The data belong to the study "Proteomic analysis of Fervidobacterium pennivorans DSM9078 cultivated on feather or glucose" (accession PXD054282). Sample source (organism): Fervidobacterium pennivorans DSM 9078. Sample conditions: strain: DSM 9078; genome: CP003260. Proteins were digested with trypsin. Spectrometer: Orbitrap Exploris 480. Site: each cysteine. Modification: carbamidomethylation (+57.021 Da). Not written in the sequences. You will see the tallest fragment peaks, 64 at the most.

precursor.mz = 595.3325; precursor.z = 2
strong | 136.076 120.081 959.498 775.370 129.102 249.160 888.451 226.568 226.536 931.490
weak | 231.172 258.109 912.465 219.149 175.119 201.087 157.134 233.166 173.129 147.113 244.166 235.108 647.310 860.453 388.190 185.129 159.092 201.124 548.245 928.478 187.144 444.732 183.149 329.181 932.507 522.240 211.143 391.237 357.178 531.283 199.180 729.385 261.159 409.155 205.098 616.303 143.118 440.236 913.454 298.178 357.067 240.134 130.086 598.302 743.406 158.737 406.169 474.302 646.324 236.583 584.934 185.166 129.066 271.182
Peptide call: ERFDVQLAIV - 95%
Modified residues: none; Theoretical neutral mass: 1188.6503 Da; Error: +0.1 ppm; Intensity explained: 31%; Organism: Fervidobacterium pennivorans; Peptide ends: one end was not made by the enzyme; Order not fixed by the main ion series: E1-D4, I9-V10
Peak identities: 120.081 imm F | 231.172 y2 | 388.190 b6++ | 444.732 b7++ | 548.245 b4 | 647.310 b5 | 775.370 b6 | 888.451 b7 | 959.498 b8